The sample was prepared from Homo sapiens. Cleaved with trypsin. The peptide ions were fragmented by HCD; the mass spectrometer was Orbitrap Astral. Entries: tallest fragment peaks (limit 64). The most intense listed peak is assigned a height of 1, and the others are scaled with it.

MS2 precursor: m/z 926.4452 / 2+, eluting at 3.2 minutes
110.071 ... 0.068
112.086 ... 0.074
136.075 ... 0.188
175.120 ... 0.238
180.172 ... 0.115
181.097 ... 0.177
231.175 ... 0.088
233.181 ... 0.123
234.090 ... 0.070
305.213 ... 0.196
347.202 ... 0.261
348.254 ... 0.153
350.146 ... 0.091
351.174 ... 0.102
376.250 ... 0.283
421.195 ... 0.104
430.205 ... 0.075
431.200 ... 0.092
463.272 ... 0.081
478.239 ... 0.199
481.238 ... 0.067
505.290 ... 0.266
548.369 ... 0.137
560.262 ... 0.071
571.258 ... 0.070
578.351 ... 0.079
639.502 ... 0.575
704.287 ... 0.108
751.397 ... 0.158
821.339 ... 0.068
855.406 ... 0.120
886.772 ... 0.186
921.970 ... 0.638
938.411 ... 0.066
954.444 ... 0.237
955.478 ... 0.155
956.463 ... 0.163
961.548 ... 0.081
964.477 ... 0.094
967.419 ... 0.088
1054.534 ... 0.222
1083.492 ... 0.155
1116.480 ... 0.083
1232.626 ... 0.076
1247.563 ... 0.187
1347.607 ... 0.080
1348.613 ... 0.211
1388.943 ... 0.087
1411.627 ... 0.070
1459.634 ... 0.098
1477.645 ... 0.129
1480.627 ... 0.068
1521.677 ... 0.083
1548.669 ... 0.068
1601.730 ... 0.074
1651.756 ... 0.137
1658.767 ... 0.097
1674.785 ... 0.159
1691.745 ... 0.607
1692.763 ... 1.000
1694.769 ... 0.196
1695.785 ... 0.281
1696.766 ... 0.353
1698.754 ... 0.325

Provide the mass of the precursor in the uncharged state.
By the relation M = (m/z − 1.00728) × 2, M is 1850.876 Da.

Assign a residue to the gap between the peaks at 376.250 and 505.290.
gap=129.040; residue=glutamate (E); residue mass=129.043

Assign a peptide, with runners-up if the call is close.
[TMTpro]-AETYEGVYQC[Carbamidomethyl]TAR (very high, 99%)

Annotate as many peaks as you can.
112.09 (imm(R-NH3)); 136.08 (imm(Y)); 175.12 (y1); 305.21 (cleaved tag); 347.20 (y3); 348.25 (a1); 376.25 (b1); 505.29 (b2); 578.35 (a3); 751.40 (b4-H2O); 954.44 (y8); 955.48 (b6); 1054.53 (b7); 1083.49 (y9); 1347.61 (y11); 1459.63 (y12-NH3)

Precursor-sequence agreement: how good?
We calculate m/z 926.4470, so the error is -1.9 ppm.